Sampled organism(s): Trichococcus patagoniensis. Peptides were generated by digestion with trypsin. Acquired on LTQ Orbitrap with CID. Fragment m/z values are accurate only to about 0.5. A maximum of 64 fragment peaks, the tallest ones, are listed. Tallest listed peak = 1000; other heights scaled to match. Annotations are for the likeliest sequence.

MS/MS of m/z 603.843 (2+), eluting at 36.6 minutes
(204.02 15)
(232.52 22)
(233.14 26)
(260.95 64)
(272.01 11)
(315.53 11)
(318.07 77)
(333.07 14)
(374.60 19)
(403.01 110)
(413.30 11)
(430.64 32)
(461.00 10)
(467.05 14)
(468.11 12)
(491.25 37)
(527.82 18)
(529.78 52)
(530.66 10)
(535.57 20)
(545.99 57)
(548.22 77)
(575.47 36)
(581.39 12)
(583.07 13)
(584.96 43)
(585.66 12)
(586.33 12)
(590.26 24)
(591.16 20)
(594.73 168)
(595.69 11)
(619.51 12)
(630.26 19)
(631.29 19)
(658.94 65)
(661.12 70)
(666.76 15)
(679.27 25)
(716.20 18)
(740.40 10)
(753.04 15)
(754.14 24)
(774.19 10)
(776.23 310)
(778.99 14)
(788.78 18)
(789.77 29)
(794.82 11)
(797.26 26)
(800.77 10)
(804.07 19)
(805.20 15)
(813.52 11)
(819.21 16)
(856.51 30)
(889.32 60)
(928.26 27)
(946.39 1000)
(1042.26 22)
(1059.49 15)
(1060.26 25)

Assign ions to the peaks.
y5 491.25 | y6 548.22 | y7 661.12 | y8 776.23 | y9 889.32 | y10 946.39 | b2 260.95 | b3 318.07 | b5 545.99 | b11 1060.26 | y10-H2O 928.26 | a2 233.14 | a4 403.01 | prec-H2O++ 594.73

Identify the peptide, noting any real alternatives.
FIGIDLGGTSVK, probability 99%

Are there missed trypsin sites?
None present.

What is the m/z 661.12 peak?
The peak at m/z 661.12 is the ion y7, which here means the last 7 residues (LGGTSVK), charge 1+.

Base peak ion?
mz=946.39; ion=y10; description=the last 10 residues (GIDLGGTSVK), charge 1+